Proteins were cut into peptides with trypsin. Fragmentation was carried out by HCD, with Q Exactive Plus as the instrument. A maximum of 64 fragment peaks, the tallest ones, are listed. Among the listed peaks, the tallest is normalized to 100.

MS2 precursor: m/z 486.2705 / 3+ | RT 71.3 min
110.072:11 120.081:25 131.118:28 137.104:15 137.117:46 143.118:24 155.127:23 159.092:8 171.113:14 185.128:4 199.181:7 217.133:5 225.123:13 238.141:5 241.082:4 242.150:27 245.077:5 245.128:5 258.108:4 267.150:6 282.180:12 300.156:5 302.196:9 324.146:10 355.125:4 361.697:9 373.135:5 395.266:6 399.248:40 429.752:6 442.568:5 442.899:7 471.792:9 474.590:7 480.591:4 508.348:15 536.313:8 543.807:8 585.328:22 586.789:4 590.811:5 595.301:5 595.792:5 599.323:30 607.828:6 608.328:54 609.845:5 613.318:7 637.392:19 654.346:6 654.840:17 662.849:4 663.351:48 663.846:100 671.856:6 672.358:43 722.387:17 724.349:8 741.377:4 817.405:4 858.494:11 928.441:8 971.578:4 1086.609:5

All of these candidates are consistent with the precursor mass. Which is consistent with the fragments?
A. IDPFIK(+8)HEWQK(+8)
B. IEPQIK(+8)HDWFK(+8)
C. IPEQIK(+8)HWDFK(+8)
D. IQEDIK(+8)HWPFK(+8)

IQEDIK(+8)HWPFK(+8), listed as D.

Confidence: very high
Assignments:
110.072: Imm-H
120.081: Imm-F
137.117: y1-H2O
155.127: y1
159.092: Imm-W
217.133: internal PF-CO
225.123: b2-NH3
242.150: b2
245.077: internal ED
245.128: internal PF
258.108: internal QE
302.196: y2
324.146: internal HW
355.125: internal QED-H2O
361.697: y5²⁺
373.135: internal QED
399.248: y3
429.752: y6²⁺
480.591: precursor-NH3³⁺
543.807: y8²⁺
585.328: y4
599.323: y9-H2O²⁺
608.328: y9²⁺
663.351: y10-H2O²⁺
663.846: y10-NH3²⁺
672.358: y10²⁺
722.387: y5
858.494: y6
971.578: y7
1086.609: y8